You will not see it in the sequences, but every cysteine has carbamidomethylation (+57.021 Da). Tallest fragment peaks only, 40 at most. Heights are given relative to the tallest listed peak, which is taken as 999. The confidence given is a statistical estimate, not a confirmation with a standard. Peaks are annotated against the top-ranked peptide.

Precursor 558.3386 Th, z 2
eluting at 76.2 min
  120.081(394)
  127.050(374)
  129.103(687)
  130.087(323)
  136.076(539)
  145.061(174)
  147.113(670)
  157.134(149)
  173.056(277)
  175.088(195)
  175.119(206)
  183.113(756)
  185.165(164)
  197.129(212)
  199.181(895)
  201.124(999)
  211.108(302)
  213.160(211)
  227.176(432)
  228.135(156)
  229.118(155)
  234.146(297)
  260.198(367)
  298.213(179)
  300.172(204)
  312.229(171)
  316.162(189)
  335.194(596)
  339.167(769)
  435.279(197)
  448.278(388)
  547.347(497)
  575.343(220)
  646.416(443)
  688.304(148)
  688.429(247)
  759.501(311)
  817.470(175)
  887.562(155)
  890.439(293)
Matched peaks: 147.11 (y_1), 234.15 (y_2), 335.19 (y_3), 448.28 (y_4), 547.35 (y_5), 646.42 (y_6), 759.50 (y_7), 887.56 (y_8), 229.12 (b_2), 129.10 (y_1-H2O), 130.09 (y_1-NH3), 435.28 (y_8-H2O 2+), 211.11 (b_2-H2O), 339.17 (b_3-H2O), 201.12 (a_2), 185.17 (internal LV-CO), 213.16 (internal LV), 228.14 (internal VQ), 312.23 (internal LVV)
Rank 1: EVQLVVITSK
Assignment confidence: secure, 99%
Modifications: none | Elemental formula: C50H90N12O16 | Calculated mass: 1114.6598 Da | Precursor mass error: +2.6 ppm | Bonds covered: 8 of 9

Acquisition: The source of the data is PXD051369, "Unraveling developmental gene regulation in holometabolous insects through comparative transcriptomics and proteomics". Species of origin: Bombyx mori. Sample conditions: material: whole animal; time: pupa, day 3 post-pupation; stage: pupa. Protease: trypsin. MS/MS on Orbitrap Exploris 480, fragmentation by HCD.